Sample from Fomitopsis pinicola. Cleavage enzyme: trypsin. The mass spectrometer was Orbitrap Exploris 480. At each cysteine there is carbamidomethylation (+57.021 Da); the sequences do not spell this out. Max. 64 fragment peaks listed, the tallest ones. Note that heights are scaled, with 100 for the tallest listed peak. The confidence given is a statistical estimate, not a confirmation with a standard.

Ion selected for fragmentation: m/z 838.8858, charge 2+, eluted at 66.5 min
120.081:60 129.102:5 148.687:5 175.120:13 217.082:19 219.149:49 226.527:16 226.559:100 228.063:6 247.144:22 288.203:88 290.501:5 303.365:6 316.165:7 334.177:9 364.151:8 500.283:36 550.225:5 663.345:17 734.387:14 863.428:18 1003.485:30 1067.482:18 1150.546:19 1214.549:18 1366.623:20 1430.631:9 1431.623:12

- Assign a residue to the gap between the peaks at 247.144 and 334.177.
  That is a gap of 87.033, so it matches serine (S) (residue mass 87.032).

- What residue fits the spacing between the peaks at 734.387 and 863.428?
  The distance between the peaks is 129.041, which fits the residue mass of glutamate (E), 129.043.

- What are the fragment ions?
  175.120 -> y1 +R | 288.203 -> y2 +I | 500.283 -> y4 +PD | 663.345 -> y5 +Y | 734.387 -> y6 +A | 863.428 -> y7 +E | 1067.482 -> y9 +GM[+15.9949] | 1214.549 -> y10 +F | 1430.631 -> y12 +SE | 247.144 -> b2 +FV | 334.177 -> b3 +S | 1003.485 -> y9-CH4SO | 1366.623 -> y12-CH4SO | 316.165 -> b3-H2O | 219.149 -> a2 | 217.082 -> internal SE | 364.151 -> internal SEF | 120.081 -> imm F | 1431.623 -> y12 isotope

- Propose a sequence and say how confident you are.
  FVSEFGM[+15.9949]EAYPDIR (confident)

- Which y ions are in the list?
  y1, y2, y4, y5, y6, y7, y9, y10 and y12.

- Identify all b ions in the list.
  b2 and b3.

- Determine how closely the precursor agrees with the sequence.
  We calculate m/z 838.8849, so the error is +1.1 ppm.